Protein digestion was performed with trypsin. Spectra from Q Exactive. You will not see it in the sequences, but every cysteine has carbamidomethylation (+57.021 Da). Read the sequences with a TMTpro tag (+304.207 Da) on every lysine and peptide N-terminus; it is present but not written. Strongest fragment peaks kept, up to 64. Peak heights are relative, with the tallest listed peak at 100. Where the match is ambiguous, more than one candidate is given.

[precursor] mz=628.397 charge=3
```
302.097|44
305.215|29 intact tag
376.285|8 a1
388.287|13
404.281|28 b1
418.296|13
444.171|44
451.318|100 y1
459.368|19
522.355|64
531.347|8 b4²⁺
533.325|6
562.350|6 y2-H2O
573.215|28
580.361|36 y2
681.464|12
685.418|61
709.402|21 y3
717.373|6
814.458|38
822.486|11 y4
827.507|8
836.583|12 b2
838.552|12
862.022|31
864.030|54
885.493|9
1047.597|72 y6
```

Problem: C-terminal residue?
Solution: Lysine, i.e. K.

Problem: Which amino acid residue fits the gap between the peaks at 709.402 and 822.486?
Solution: Peak-to-peak difference 113.084; matches leucine or isoleucine (L/I), residue mass 113.084.

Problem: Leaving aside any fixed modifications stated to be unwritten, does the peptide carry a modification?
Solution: No reportable modification.

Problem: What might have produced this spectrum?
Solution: {"VKPQLEEK": 0.99}

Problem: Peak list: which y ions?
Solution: y1, y2, y3, y4 and y6.

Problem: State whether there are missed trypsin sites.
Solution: Missed sites: 0.